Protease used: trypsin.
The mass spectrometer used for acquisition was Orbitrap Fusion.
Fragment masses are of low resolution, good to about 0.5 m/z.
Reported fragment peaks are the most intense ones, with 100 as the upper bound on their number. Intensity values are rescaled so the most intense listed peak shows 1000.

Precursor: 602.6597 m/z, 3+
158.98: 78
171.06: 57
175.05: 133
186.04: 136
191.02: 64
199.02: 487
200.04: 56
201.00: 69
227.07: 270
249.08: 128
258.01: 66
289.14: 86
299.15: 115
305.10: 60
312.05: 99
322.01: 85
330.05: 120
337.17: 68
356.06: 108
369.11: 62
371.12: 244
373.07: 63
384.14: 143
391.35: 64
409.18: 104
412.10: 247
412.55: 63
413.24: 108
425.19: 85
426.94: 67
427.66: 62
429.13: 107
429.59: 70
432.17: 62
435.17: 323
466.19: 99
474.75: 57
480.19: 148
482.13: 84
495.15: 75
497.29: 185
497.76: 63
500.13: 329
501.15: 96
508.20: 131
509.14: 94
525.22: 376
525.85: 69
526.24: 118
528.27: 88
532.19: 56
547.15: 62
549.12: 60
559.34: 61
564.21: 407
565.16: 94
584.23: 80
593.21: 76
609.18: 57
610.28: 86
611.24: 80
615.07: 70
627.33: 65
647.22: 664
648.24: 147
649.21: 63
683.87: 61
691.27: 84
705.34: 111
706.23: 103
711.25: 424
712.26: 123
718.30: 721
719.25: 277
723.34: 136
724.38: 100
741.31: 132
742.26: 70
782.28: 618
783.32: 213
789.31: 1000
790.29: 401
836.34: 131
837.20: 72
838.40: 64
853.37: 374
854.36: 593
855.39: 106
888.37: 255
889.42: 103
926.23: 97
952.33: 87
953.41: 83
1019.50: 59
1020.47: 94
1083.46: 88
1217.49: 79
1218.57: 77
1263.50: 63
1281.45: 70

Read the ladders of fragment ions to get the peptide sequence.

A precursor at m/z 602.6597 with charge 3+ means a neutral mass of 1804.957 Da.

Reading the y ions from the C-terminus, with water plus a proton (19.018) as the start:
y1 175.05: +156.03 = R
y2 322.01: +146.96 = perhaps F, or M(+15.99)
y3 435.17: +113.16 = L/I
y4 564.21: +129.04 = E
y5 711.25: +147.04 = F
y6 782.28: +71.03 = A
y7 853.37: +71.09 = A
y8 952.33: +98.96 = V
y9 1083.46: +131.13 = M
y11 1281.45: +197.99 = a mass that would fit P + T, or V + V
From the last y ion to the intact peptide (MH+): 524.51 = an open gap

Starting from a proton (1.007), the b series reads from the N-terminus:
b2 227.07: +226.06 = a mass that would fit E + P, or L/I + L/I
b4 412.10: +185.03 = a mass that would fit A + N, or G + K/Q
b5 525.22: +113.12 = L/I
b7 723.34: +198.12 = a mass that would fit P + T, or V + V
b8 854.36: +131.02 = M

Sequence with mass gaps: <226.06><185.03>L<198.12>MVAAFEL<146.96>R. Each L may be isoleucine.

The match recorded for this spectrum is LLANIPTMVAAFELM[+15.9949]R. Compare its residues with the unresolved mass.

226.06 Da is LL, whose residues add up to 226.168.
185.03 Da is AN, whose residues add up to 185.080.
198.12 Da is PT, whose residues add up to 198.100.
146.96 Da is M[+15.9949], whose residues add up to 147.035.
Whole peptide: calculated 1804.958 Da, measured 1804.957.

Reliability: 0.99
Peak identities: y1 = 175.05 | y2 = 322.01 | y3 = 435.17 | y4 = 564.21 | y5 = 711.25 | y5^2+ = 356.06 | y6 = 782.28 | y7 = 853.37 | y8 = 952.33 | y9 = 1083.46 | y10^2+ = 593.21 | y11 = 1281.45 | b2 = 227.07 | b4 = 412.10 | b5 = 525.22 | b7 = 723.34 | b8 = 854.36 | y2-NH3 = 305.10 | y4-NH3 = 547.15 | y11-H2O = 1263.50 | b5-NH3 = 508.20 | b7-H2O = 705.34 | a2 = 199.02 | a4 = 384.14 | a5 = 497.29 | y7-NH3 or b8-H2O = 836.34 | y4 isotope = 565.16 | y5 isotope = 712.26 | y6 isotope = 783.32 | b8 isotope = 855.39